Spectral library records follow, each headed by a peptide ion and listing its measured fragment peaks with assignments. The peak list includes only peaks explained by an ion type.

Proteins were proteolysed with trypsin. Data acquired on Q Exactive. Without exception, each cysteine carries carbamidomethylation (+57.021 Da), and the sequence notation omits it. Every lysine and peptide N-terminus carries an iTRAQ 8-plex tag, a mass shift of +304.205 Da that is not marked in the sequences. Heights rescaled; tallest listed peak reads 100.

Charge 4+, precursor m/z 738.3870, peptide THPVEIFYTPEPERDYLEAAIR
102.055 31 immonium E
110.071 59 immonium H
136.075 41 immonium Y
175.118 50 y1
263.157 5 b2-H2O²⁺
271.176 5 y2-NH3
272.161 35 b2²⁺
305.209 18 whole tag
320.687 9 b3²⁺
326.170 44 PVE internal
370.219 26 b4²⁺
406.256 33 b1
430.275 16 y4
434.742 100 b5²⁺
439.253 9 PVEI internal
491.286 34 b6²⁺
515.319 27 a2
525.305 25 b2-H2O
543.315 88 b2
658.341 10 y11-NH3²⁺
666.848 23 y11²⁺
667.346 28 y11²⁺+i
779.893 38 y13²⁺
830.414 21 y14²⁺
835.461 16 y7
868.476 10 b5
911.948 37 y15²⁺
985.482 50 y16²⁺
1042.034 20 y17²⁺
1106.546 32 y18²⁺
1204.606 14 y20²⁺
Estimated probability: 99%